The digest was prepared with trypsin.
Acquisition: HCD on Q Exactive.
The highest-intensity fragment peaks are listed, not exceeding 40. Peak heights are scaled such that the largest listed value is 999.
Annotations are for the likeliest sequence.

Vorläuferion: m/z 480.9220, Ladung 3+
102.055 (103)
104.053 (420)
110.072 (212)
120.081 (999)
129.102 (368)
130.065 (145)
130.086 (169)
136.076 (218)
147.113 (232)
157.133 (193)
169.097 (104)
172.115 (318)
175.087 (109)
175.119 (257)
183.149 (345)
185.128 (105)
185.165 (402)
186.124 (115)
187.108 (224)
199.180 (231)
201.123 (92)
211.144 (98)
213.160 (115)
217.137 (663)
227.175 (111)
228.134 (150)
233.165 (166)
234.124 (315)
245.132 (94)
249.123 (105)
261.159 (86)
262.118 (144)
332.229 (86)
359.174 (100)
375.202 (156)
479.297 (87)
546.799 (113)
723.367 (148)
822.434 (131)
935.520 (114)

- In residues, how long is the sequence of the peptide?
  11 residues in total.

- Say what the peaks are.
  147.113 y1 +K | 332.229 y2 +K(cam) | 479.297 y3 +F | 723.367 y5 +DE | 822.434 y6 +V | 935.520 y7 +L | 245.132 b2 +MI | 359.174 b3 +N | 129.102 y1-H2O | 130.086 y1-NH3 | 217.137 a2 | 375.202 internal INF | 102.055 imm E | 104.053 imm M | 120.081 imm F

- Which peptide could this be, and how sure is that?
  1) MINFLVDEFK(cam)K (confidence 90%)

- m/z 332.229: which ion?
  The ion observed at m/z 332.229 is y2. It represents the last 2 residues (KK), charge 1+.

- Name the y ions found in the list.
  y1, y2, y3, y5, y6 and y7.

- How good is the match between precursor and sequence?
  Using the theoretical m/z of 480.9234, one obtains an error of -2.8 ppm.